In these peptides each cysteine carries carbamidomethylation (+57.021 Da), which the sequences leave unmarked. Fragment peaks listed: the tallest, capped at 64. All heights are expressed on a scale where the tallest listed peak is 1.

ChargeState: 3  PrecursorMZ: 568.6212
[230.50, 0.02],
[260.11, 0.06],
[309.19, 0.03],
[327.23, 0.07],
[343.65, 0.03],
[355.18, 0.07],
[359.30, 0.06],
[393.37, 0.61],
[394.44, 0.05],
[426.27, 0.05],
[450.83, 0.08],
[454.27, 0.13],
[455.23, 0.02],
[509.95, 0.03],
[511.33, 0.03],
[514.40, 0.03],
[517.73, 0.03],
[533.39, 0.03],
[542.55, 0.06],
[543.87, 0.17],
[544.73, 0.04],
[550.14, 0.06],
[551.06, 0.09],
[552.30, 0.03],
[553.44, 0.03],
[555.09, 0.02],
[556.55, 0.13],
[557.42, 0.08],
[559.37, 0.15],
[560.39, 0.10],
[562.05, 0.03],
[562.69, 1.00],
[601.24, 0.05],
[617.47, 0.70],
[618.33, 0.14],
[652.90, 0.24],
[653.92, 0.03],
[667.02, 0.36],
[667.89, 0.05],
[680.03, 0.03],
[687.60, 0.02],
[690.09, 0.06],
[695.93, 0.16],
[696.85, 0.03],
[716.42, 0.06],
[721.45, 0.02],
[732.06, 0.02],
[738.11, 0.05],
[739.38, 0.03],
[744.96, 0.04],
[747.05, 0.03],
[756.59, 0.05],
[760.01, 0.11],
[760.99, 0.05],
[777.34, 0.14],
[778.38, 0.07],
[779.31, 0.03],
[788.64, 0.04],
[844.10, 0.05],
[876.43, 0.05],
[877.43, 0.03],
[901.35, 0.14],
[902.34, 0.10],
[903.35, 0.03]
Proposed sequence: QGSVVFWDVPERER [0.99]
Mods: none
Calculated mass: 1702.8427 Da
Intensity explained: 54%
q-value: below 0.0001
Residues the ladder does not order: Q1-G2, V9-R14
Matched peaks: 562.69: precursor-H2O+++, 617.47: y9++, 393.37: y6++, 667.02: y10++, 543.87: y8++, 901.35: b8-H2O, 454.27: b5-NH3, 760.01: y12++, 902.34: b8-H2O isotope, 450.83: y7++, 716.42: y11++, 455.23: b5-NH3 isotope

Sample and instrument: The sample under study is from Magallana gigas. Proteins were cut into peptides with trypsin. Fragment tolerance: 0.5 m/z.